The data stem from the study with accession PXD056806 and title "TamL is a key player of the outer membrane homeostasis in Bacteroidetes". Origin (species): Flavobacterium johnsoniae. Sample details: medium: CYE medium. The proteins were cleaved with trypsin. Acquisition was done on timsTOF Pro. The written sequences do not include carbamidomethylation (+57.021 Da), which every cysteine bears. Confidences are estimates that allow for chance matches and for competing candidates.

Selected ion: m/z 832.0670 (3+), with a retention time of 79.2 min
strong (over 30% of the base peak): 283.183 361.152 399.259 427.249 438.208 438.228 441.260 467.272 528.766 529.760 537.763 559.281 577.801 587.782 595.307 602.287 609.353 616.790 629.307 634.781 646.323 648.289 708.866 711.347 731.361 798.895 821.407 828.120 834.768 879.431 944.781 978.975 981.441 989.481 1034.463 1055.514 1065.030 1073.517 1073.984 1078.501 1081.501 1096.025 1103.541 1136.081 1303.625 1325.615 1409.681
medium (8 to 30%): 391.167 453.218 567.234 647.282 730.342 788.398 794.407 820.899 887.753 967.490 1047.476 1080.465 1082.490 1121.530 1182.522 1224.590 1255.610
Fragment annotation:
a4	399.259
b4	427.249
y9-NH3++	587.782
y4	602.287
y11++	711.347
y5	730.342
y17++	1034.463
b10-H2O	1055.514
b10	1073.517
y8	1078.501
y18-NH3++	1082.490
b12	1303.625
Plausible peptides:
* AELLCSLGQTVMISNFQEYYK (0.90)
Modifications: only the fixed ones
Elemental formula: C111H172N26O35S2
Monoisotopic mass: 2493.1920 Da
Residues the ladder does not order: A1-L4, C5-T10, V11-M12, S14-F16, E18-K21